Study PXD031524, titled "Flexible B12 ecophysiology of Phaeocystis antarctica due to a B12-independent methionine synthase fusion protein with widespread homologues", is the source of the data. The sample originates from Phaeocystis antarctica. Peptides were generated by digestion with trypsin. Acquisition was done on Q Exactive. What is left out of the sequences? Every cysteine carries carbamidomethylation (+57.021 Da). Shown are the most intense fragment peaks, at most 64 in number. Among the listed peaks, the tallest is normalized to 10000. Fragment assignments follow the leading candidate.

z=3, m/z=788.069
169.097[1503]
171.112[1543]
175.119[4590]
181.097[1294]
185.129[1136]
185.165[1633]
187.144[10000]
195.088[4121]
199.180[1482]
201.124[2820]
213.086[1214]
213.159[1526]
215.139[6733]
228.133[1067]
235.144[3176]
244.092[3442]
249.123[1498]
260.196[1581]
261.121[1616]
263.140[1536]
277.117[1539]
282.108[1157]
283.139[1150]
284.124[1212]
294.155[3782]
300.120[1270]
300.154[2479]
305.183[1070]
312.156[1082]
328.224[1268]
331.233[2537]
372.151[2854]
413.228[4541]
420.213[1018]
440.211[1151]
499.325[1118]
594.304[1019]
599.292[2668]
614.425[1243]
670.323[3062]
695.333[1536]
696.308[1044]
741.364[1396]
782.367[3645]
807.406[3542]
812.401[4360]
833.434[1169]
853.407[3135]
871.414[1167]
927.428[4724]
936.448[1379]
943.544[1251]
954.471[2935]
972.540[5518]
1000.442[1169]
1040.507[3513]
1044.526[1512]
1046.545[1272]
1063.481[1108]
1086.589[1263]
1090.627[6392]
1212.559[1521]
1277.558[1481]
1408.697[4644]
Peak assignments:
- 175.119: y1 +R
- 413.228: y3 +HT
- 599.292: y5 +AD
- 300.154: y5++
- 670.323: y6 +A
- 741.364: y7 +A
- 812.401: y8 +A
- 927.428: y9 +D
- 1040.507: y10 +L
- 1408.697: y14
- 195.088: b2 +GH
- 294.155: b3 +V
- 594.304: b6 +VNS
- 807.406: b8 +VN
- 954.471: b9 +F
Peptide: GHVVNSVNFPTAVLDAAAADHTR (prob. 0.99)
Mods: none
Molecular formula: C102H160N32O33
Calculated mass: 2361.1826 Da
Explained intensity: 34%
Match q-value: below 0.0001
Precursor neutral mass: 2361.185 Da